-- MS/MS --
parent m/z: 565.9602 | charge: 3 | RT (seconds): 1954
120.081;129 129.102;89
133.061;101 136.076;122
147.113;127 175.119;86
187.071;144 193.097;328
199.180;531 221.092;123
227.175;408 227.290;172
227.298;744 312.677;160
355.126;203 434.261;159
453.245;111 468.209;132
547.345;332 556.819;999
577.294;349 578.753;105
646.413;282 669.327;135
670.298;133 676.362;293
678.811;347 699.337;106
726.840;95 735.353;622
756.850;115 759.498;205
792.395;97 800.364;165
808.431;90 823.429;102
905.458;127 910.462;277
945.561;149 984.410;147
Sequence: ILISLATGHREEGGEN, probability 90%
Mods: none; Molecular formula: C71H118N22O26; Calculated monoisotopic mass: 1694.8588 Da; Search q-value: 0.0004; Source protein: Annexin A6 (ANXA6, P08133); Species: Homo sapiens; Precursor neutral mass: 1694.859 Da
Identified fragments: 133.061 is y1, 199.180 is a2, 227.175 is b2, 578.753 is y11(2+), 670.298 is y13-17(2+), 678.811 is y13(2+), 726.840 is y14-17(2+), 735.353 is y14(2+), 984.410 is y9

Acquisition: The analysed material came from Homo sapiens. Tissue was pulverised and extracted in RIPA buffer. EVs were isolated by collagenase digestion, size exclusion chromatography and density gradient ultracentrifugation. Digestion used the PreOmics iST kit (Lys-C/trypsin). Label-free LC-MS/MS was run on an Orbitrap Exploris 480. Digestion enzyme: trypsin. Fragmentation by HCD; spectra measured on Orbitrap Exploris 480.